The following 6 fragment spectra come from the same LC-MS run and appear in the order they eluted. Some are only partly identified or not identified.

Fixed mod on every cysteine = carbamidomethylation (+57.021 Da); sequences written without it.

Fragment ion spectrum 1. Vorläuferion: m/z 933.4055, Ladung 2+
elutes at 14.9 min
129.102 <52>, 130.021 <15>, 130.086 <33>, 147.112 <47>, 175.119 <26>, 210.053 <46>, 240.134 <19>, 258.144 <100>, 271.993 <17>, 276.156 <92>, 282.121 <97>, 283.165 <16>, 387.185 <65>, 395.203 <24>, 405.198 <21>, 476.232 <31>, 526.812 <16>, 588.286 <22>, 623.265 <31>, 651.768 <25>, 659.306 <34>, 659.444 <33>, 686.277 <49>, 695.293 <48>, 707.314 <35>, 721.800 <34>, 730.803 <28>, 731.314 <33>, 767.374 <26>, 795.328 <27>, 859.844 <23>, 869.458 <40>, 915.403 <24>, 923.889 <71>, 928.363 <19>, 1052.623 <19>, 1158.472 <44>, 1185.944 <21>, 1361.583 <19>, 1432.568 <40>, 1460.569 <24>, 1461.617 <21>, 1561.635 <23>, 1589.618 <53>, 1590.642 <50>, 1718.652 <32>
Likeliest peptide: SGHISRECTESGSAEEK at M+2 [0.90]
Monoisotopic mass: 1862.8065 Da
Source protein: CCHC-type domain-containing protein (CELE_K08D12.3, Q966I7)
Position in protein: 115-131
Measured neutral mass: 1864.796 Da (M+2 peak)
Annotation: 258.144 (y2-H2O) | 282.121 (b3) | 276.156 (y2) | 923.889 (precursor-NH3 2+) | 387.185 (y3-H2O) | 129.102 (y1-H2O) | 686.277 (b13-NH3 2+) | 147.112 (y1) | 707.314 (y7) | 721.800 (b14-NH3 2+) | 130.086 (y1-NH3) | 476.232 (y4) | 767.374 (b7) | 395.203 (b4) | 405.198 (y3)

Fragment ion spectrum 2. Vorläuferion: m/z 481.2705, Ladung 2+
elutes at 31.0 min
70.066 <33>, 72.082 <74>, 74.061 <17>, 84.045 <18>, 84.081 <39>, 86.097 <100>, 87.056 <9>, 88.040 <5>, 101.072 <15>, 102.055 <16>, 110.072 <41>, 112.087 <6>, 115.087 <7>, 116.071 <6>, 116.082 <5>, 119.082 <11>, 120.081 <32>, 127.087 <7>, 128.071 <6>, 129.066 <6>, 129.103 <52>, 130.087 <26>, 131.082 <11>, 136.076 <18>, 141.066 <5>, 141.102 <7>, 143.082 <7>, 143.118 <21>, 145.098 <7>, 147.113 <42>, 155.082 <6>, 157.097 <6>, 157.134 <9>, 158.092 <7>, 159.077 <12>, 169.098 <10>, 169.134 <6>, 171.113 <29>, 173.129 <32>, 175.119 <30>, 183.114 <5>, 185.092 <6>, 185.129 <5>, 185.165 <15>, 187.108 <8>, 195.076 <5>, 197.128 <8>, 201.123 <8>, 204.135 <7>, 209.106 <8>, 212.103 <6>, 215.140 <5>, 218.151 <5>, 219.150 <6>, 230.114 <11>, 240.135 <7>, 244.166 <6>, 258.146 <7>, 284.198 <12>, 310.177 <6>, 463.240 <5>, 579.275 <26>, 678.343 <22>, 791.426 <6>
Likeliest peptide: VALVGSSGSGK [0.99]
Monoisotopic mass: 960.5240 Da
Precursor mass error: +2.5 ppm
Measured neutral mass: 960.526 Da
Annotation: 86.097 (L/I immonium) | 72.082 (V immonium) | 129.103 (y1-H2O) | 147.113 (y1) | 84.081 (K-NH3 immonium) | 171.113 (b2) | 130.087 (y1-NH3) | 579.275 (y7) | 678.343 (y8) | 143.118 (a2) | 284.198 (b3) | 187.108 (y2-NH3) | 209.106 (y5-H2O 2+) | 204.135 (y2) | 791.426 (y9)

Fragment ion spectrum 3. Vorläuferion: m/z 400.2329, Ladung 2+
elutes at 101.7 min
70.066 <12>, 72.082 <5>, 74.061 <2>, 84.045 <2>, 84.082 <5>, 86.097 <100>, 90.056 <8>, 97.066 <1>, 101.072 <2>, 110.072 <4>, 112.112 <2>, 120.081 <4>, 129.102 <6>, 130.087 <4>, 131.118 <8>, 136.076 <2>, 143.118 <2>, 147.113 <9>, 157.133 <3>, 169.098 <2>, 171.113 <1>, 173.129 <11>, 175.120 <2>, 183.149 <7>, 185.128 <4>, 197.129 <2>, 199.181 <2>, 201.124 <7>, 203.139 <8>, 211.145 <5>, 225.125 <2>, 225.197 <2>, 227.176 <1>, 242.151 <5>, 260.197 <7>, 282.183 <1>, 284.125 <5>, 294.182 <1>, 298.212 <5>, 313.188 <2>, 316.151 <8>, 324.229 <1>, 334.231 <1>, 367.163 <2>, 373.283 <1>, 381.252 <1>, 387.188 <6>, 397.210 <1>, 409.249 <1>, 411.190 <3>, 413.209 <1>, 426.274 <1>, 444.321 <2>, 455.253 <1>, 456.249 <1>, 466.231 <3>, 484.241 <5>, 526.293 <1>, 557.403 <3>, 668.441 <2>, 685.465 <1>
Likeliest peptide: TVDAPILA [0.98]
Monoisotopic mass: 798.4487 Da
Precursor mass error: +3.2 ppm
Source protein: Large ribosomal subunit protein eL6 (rpl-6, P47991)
Position in protein: 178-185
Measured neutral mass: 798.451 Da
Annotation: 86.097 (L/I immonium) | 70.066 (P immonium) | 173.129 (a2) | 90.056 (y1) | 316.151 (b3) | 203.139 (y2) | 183.149 (int. PI-CO) | 201.124 (b2) | 387.188 (b4) | 72.082 (V immonium) | 284.125 (int. DAP) | 211.145 (int. PI) | 484.241 (b5) | 298.212 (y3-H2O) | 185.128 (y2-H2O) | 466.231 (b5-H2O) | 74.061 (a1) | 199.181 (int. IL-CO) | 169.098 (int. AP) | 397.210 (int. DAPI) | 282.183 (int. API) | 227.176 (int. IL) | 324.229 (int. PIL) | 456.249 (a5)

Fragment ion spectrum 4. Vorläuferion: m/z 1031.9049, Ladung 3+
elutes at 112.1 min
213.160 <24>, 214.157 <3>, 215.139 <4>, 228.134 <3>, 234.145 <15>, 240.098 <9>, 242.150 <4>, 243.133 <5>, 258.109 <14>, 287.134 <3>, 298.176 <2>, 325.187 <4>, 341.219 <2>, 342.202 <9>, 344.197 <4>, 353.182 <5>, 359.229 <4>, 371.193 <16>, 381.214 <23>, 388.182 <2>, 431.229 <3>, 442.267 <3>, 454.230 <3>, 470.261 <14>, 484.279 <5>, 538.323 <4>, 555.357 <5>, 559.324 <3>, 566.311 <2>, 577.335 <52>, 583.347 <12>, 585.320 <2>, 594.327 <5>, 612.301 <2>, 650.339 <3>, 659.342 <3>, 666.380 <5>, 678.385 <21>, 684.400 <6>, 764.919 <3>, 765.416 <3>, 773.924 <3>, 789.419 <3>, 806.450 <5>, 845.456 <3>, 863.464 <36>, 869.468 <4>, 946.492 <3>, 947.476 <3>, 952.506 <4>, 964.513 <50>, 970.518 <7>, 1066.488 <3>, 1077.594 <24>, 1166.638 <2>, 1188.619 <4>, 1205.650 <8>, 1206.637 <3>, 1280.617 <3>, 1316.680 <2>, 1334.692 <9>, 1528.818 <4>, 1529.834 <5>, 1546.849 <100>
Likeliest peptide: no reliable match
Measured neutral mass: 3092.693 Da

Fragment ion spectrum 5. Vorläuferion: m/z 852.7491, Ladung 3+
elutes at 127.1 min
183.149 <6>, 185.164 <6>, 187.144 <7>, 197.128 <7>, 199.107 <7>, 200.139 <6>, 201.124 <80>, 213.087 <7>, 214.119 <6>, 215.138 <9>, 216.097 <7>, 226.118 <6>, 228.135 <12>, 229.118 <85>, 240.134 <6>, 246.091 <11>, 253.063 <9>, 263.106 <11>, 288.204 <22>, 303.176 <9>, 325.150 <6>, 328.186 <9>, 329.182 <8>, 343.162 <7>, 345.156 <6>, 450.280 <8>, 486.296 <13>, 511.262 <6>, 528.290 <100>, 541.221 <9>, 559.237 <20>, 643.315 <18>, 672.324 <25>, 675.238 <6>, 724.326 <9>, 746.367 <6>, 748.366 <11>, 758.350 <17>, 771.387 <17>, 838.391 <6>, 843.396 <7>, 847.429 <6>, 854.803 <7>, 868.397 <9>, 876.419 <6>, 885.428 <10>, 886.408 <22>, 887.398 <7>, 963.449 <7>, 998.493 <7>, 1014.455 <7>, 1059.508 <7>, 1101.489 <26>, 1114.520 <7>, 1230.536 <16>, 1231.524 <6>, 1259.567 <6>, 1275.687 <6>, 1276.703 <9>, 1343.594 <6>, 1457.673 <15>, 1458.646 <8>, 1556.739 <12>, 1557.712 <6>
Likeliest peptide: DLVPGSTSEIVNLESQQDDPQQR at M+1 [0.99]
Monoisotopic mass: 2554.2147 Da
Source protein: UDP-glucuronate decarboxylase (sqv-1, G5EF65)
Position in protein: 388-410
Measured neutral mass: 2555.225 Da (M+1 peak)
Annotation: 528.290 (y4) | 229.118 (b2) | 201.124 (a2) | 1101.489 (y9) | 672.324 (y11 2+) | 886.408 (b9) | 559.237 (int. PGSTSE) | 643.315 (y5) | 758.350 (y6) | 1230.536 (y10) | 1457.673 (y12) | 1556.739 (y13) | 228.135 (int. NL) | 328.186 (b3) | 868.397 (b9-H2O) | 303.176 (y2) | 216.097 (int. SQ) | 197.128 (int. VP) | 343.162 (int. PGST) | 1014.455 (y8) | 1114.520 (y20 2+) | 213.087 (int. DP) | 226.118 (int. PQ) | 214.119 (int. VN) | 511.262 (y4-NH3) | 1343.594 (y11) | 200.139 (int. NL-CO)

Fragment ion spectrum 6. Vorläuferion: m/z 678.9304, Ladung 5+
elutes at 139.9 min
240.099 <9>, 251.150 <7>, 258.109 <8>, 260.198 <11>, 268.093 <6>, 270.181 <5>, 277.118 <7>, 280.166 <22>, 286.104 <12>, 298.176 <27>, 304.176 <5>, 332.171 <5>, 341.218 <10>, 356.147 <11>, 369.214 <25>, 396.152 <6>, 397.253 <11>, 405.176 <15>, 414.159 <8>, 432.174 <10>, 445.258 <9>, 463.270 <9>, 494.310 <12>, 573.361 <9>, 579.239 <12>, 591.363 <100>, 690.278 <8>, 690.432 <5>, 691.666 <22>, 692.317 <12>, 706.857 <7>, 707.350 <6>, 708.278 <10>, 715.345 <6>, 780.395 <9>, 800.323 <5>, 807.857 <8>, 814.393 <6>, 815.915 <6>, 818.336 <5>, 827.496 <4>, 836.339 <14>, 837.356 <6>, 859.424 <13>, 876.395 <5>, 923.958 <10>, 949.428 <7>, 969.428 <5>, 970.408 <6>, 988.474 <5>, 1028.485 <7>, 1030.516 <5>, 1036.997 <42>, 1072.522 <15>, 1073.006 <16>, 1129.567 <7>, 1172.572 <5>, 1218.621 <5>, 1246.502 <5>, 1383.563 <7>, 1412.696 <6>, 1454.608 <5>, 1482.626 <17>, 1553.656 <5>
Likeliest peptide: DSTQFEQIPSIAPEESAFGHDFEHVPPHLK at M+1 [0.99]
Monoisotopic mass: 3388.6000 Da
Source protein: Copine family protein 1 (cpna-1, H2KYS8)
Position in protein: 171-200
Measured neutral mass: 3389.616 Da (M+1 peak)
Annotation: 591.363 (y5) | 1036.997 (y18 2+) | 298.176 (int. IPS) | 369.214 (int. PSIA) | 691.666 (y18 3+) | 280.166 (int. IPS-H2O) | 405.176 (int. QFE) | 1072.522 (y19 2+) | 836.339 (b7) | 859.424 (y15 2+) | 286.104 (b3-H2O) | 579.239 (b5) | 494.310 (y4) | 260.198 (y2) | 356.147 (int. PEE) | 397.253 (y3) | 708.278 (b6) | 432.174 (b4) | 923.958 (y16 2+) | 445.258 (int. PPHL) | 240.099 (int. EQ-H2O) | 780.395 (y13 2+) | 414.159 (b4-H2O) | 258.109 (int. EQ) | 690.278 (b6-H2O) | 706.857 (y12 2+) | 277.118 (int. FE) | 949.428 (b8) | 251.150 (int. HL) | 1028.485 (b9-H2O) | 1412.696 (y12) | 715.345 (y19 3+) | 814.393 (y22 3+) | 815.915 (y14 2+) | 988.474 (y17 2+) | 332.171 (int. PPH) | 818.336 (b7-H2O) | 690.432 (y6) | 1218.621 (y10) | 1172.572 (y21 2+) | 827.496 (y7)

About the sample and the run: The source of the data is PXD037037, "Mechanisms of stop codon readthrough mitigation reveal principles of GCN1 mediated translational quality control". Species in the dataset: Caenorhabditis elegans and Homo sapiens. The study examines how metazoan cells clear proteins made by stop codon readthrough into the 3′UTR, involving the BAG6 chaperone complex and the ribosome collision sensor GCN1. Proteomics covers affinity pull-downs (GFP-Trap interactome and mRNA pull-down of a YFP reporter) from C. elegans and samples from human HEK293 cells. Protein digestion was performed with trypsin. Spectra were acquired by HCD fragmentation; the instrument was Q Exactive HF.